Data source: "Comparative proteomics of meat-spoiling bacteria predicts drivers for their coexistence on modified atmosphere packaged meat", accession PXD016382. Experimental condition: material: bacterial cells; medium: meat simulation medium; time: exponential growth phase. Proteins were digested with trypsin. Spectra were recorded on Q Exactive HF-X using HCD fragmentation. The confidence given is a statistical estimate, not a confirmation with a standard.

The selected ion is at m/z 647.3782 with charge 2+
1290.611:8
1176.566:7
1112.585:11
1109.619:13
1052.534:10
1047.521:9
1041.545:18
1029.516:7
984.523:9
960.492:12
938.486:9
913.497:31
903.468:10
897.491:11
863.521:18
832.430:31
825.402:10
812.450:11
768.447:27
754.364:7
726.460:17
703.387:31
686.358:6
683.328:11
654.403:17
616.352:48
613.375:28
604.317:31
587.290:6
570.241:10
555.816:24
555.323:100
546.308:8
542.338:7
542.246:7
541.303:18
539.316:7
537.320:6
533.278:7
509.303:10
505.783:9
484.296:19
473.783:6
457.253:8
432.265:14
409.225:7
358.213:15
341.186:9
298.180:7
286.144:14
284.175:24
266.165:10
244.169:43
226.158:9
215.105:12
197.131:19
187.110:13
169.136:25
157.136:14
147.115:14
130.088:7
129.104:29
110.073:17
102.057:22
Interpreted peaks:
110.073,immonium H
157.136,a2
457.253,y8++
546.308,y10-H2O++
812.450,y7
913.497,y8
1109.619,y10
Proposed sequence: AIPVTSSVINHR
Conf.: 90%
Formula: C56H96N18O17; Calculated mass: 1292.7201 Da; Mass error: +16.8 ppm; Bonds covered: 3 of 11; From protein: Rrf2 family transcriptional regulator (RAK27_05915, A0AAW9K484)